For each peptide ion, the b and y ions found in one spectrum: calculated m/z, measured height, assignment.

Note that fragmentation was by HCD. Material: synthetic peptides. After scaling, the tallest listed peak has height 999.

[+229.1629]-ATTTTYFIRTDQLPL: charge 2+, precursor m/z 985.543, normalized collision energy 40
229.155; 999 y(2) / 301.207; 989 b(1) /
750.898; 779 b(11)^2 / 868.461; 649 b(6) /
705.398; 609 b(5) / 402.255; 460 b(2) /
1015.530; 450 b(7) / 604.350; 300 b(4) /
503.303; 290 b(3) / 814.928; 170 b(12)^2 /
1128.614; 150 b(8) / 642.861; 80 b(9)^2 /
842.473; 70 y(7) / 1265.689; 70 y(10) /
633.348; 60 y(10)^2 / 1366.737; 60 y(11) /
955.557; 50 y(8) / 1102.625; 50 y(9) /
1500.790; 50 b(11) / 1568.832; 50 y(13) /
1669.880; 50 y(14) / 342.239; 40 y(3) /
1467.784; 30 y(12) / 693.385; 20 b(10)^2

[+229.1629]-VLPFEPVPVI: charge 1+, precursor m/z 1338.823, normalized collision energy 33
442.323; 999 b(2) / 815.486; 759 b(5) /
329.239; 430 b(1) / 1011.608; 420 b(7) /
328.223; 300 y(3) / 912.539; 260 b(6) /
686.444; 200 b(4) / 897.508; 70 y(8) /
524.344; 60 y(5) / 539.375; 50 b(3) /
1207.729; 40 b(9) / 1010.592; 30 y(9) /
231.170; 20 y(2)

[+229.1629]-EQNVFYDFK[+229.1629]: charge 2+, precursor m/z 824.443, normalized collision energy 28
523.344; 999 y(2) / 1125.541; 450 b(7) /
700.383; 240 b(4) / 359.213; 210 b(1) /
948.503; 200 y(5) / 601.314; 170 b(3) /
801.434; 160 y(4) / 847.451; 160 b(5) /
376.276; 150 y(1) / 638.371; 140 y(3) /
487.271; 120 b(2) / 1010.514; 70 b(6) /
1161.614; 60 y(7) / 1047.571; 50 y(6) /
1272.610; 50 b(8) / 1289.673; 50 y(8)

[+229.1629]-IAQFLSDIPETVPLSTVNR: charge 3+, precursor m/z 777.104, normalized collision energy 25
786.447; 999 y(7) / 1117.646; 679 b(8) /
1212.658; 589 y(11) / 1004.561; 549 b(7) /
606.833; 400 y(11)^2 / 689.418; 220 b(4) /
393.727; 150 y(7)^2 / 986.563; 100 y(9) /
885.515; 80 y(8) / 802.502; 70 b(5) /
542.350; 60 b(3) / 576.310; 60 y(5) /
1115.605; 50 y(10) / 889.534; 40 b(6) /
175.119; 30 y(1) / 764.404; 30 y(14)^2 /
289.162; 20 y(2) / 343.254; 20 b(1) /
489.278; 20 y(4) / 1543.857; 20 b(12)

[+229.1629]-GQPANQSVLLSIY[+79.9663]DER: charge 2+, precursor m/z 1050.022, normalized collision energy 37
304.162; 999 y(2) / 415.250; 839 b(2) /
175.119; 390 y(1) / 287.192; 380 b(1) /
1011.542; 190 b(8) / 862.334; 180 y(6) /
912.474; 180 b(7) / 697.383; 160 b(5) /
583.340; 140 b(4) / 825.442; 140 b(6) /
1124.626; 140 b(9) / 975.418; 120 y(7) /
1088.502; 120 y(8) / 1684.794; 100 y(14) /
1237.710; 90 b(10) / 662.218; 80 y(4) /
775.302; 70 y(5) / 1274.603; 70 y(10) /
419.188; 60 y(3) / 512.303; 60 b(3) /
1187.571; 40 y(9) / 1324.742; 30 b(11) /
1924.926; 30 b(15) / 1516.704; 20 y(12)

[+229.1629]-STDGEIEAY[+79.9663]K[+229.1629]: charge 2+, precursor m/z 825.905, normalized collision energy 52
533.277; 999 b(3) / 719.341; 719 b(5) /
317.202; 579 b(1) / 376.276; 340 y(1) /
590.298; 340 b(4) / 418.250; 190 b(2) /
690.343; 110 y(3) / 832.425; 90 b(6) /
619.305; 80 y(2) / 961.468; 50 b(7)

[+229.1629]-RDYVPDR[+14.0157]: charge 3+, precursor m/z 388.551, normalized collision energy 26
488.258; 999 b(6)^2 / 401.214; 979 y(3) /
251.153; 849 b(2)^2 / 189.135; 729 y(1) /
663.346; 310 y(5) / 382.219; 290 b(4)^2 /
332.684; 140 b(3)^2 / 201.111; 130 y(3)^2 /
664.362; 120 b(3) / 193.639; 90 b(1)^2 /
500.283; 80 y(4) / 304.162; 40 y(2) /
501.298; 40 b(2) / 389.690; 30 y(6)^2 /
430.745; 30 b(5)^2 / 763.430; 30 b(4) /
778.373; 20 y(6)

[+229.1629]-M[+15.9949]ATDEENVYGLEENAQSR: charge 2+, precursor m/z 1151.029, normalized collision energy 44
175.119; 999 y(1) / 575.290; 889 y(5) /
704.332; 719 y(6) / 461.247; 450 y(4) /
1003.480; 410 y(9) / 262.151; 390 y(2) /
1166.544; 350 y(10) / 1637.740; 290 y(14) /
377.206; 280 b(1) / 390.210; 240 y(3) /
1379.655; 240 y(12) / 833.375; 210 y(7) /
1265.612; 180 y(11) / 927.411; 160 y(16)^2 /
946.459; 150 y(8) / 1036.445; 140 b(7) /
1508.698; 130 y(13) / 1752.767; 120 y(15) /
664.317; 100 b(4) / 922.403; 90 b(6) /
793.360; 80 b(5) / 448.243; 70 b(2) /
549.290; 60 b(3) / 1924.852; 50 y(17) /
1135.514; 40 b(8) / 1853.815; 30 y(16)

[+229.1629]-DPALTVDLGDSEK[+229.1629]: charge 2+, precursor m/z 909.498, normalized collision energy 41
345.197; 999 b(1) / 592.350; 490 y(3) /
513.287; 370 b(3) / 376.276; 310 y(1) /
877.483; 300 y(6) / 941.514; 280 b(7) /
626.371; 250 b(4) / 764.399; 220 y(5) /
727.419; 170 b(5) / 992.510; 170 y(7) /
442.250; 130 b(2) / 1473.800; 130 y(12) /
1192.626; 120 y(9) / 505.318; 80 y(2) /
1091.578; 80 y(8) / 707.377; 70 y(4) /
826.487; 60 b(6) / 1226.647; 40 b(10) /
1054.598; 30 b(8) / 1305.710; 30 y(10) /
1376.747; 20 y(11) / 1442.721; 10 b(12)

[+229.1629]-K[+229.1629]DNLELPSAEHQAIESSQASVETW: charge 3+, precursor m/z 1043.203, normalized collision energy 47
529.816; 999 b(5)^2 / 586.358; 679 b(6)^2 /
1058.625; 370 b(5) / 778.440; 360 b(10)^2 /
351.731; 310 b(2)^2 / 205.097; 260 y(1) /
408.753; 240 b(3)^2 / 678.400; 240 b(8)^2 /
702.455; 190 b(2) / 1171.709; 180 b(6) /
465.295; 160 b(4)^2 / 816.498; 150 b(3) /
306.145; 140 y(2) / 713.919; 140 b(9)^2 /
929.582; 100 b(4) / 634.884; 80 b(7)^2 /
294.218; 40 b(1)^2 / 846.970; 40 b(11)^2 /
910.999; 40 b(12)^2 / 1555.873; 30 b(10)

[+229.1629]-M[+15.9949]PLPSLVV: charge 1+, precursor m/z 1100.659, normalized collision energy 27
587.342; 999 b(3) / 377.206; 579 b(1) /
724.460; 460 y(7) / 983.580; 390 b(7) /
884.511; 310 b(6) / 514.324; 240 y(5) /
771.427; 90 b(5) / 474.258; 40 b(2) /
684.395; 20 b(4) / 627.408; 10 y(6)

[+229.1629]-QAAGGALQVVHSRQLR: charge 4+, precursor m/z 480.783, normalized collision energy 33
561.828; 999 y(9)^2 / 497.799; 539 y(8)^2 /
685.383; 410 b(6) / 618.370; 390 y(10)^2 /
429.266; 380 b(2) / 614.346; 350 b(5) /
710.910; 350 y(13)^2 / 448.265; 210 y(7)^2 /
358.229; 160 b(1) / 500.303; 120 b(3) /
557.324; 100 b(4) / 682.399; 100 y(12)^2 /
175.119; 80 y(1) / 653.889; 80 y(11)^2 /
398.730; 60 y(6)^2 / 412.583; 50 y(10)^3 /
798.467; 50 b(7) / 502.290; 30 b(13)^3 /
582.671; 30 b(15)^3 / 746.429; 30 y(14)^2 /
330.201; 20 y(5)^2 / 455.269; 20 y(12)^3 /
474.276; 20 y(13)^3 / 299.179; 10 y(7)^3 /
374.888; 10 y(9)^3 / 416.262; 10 y(3) /
659.395; 10 y(5) / 926.526; 10 b(8)

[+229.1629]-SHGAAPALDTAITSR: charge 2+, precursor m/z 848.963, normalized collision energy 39
648.367; 999 y(6) / 653.357; 749 b(5) /
1044.568; 619 y(10) / 582.320; 579 b(4) /
317.202; 440 b(1) / 1243.664; 390 y(13) /
454.261; 330 b(2) / 511.283; 320 b(3) /
175.119; 310 y(1) / 411.227; 210 b(7)^2 /
525.282; 210 b(9)^2 / 1049.558; 200 b(9) /
1115.605; 190 y(11) / 1380.723; 120 y(14) /
363.199; 110 y(3) / 575.806; 100 b(10)^2 /
821.447; 100 b(7) / 547.320; 80 y(5) /
1186.643; 80 y(12) / 467.769; 70 b(8)^2

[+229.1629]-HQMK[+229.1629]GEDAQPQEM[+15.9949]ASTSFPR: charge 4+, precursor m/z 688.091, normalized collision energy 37
742.390; 999 b(9)^2 / 642.842; 519 b(7)^2 /
678.361; 320 b(8)^2 / 694.352; 220 y(6) /
765.389; 200 y(7) / 428.897; 190 b(7)^3 /
607.320; 120 y(5) / 633.793; 120 y(11)^2 /
495.262; 110 b(9)^3 / 452.576; 90 b(8)^3 /
585.329; 90 b(6)^2 / 272.172; 80 y(2) /
854.946; 80 b(11)^2 / 1041.467; 80 y(9) /
506.272; 70 y(4) / 367.229; 60 b(1) /
492.297; 60 b(4)^2 / 912.424; 60 y(8) /
919.467; 40 b(12)^2 / 175.119; 30 y(1) /
390.555; 30 b(6)^3 / 419.240; 30 y(3) /
248.147; 20 b(2)^2 / 520.807; 20 b(5)^2 /
527.613; 20 b(10)^3 / 790.916; 20 b(10)^2 /
1266.578; 20 y(11) / 328.534; 10 b(4)^3 /
347.541; 10 b(5)^3 / 570.300; 10 b(11)^3 /
613.314; 10 b(12)^3 / 626.328; 10 b(3) /
662.326; 10 b(13)^3